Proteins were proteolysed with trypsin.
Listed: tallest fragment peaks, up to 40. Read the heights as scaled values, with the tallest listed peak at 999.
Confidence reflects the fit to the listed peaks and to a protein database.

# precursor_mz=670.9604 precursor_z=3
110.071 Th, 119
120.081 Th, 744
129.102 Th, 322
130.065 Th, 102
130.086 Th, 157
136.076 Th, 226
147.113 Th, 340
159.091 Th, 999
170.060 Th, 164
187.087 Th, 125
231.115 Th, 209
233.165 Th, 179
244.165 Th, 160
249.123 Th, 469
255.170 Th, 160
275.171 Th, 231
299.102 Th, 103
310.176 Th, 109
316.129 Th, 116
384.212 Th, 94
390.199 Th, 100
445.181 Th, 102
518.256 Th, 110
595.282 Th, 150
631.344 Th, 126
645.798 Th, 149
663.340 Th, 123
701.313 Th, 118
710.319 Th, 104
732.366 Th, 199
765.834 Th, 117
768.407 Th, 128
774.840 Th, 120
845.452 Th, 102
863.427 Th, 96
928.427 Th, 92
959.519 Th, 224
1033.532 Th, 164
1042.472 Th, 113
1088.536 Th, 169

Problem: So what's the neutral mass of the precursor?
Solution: The neutral mass is 2009.859 Da, from (m/z − 1.00728) × 3.

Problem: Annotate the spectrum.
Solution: 147.113 y1 +K, 275.171 y3 +GA, 390.199 y4 +D, 518.256 y5 +Q, 631.344 y6 +L, 768.407 y7 +H, 928.427 y8 +C(cam), 1042.472 y9 +N, 645.798 y11(2+) +TF, 710.319 y12(2+) +E, 774.840 y13(2+) +E, 129.102 y1-18, 130.086 y1-17, 187.087 y4-17(2+), 701.313 y12-18(2+), 765.834 y13-18(2+), 249.123 a2, 316.129 WE internal, 110.071 Imm-H, 120.081 Imm-F, 159.091 Imm-W

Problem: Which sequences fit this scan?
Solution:
* EFWEETFNC(cam)HLQDGAK (99%)

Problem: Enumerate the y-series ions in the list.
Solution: y1, y3, y4, y5, y6, y7, y8, y9, y11, y12 and y13.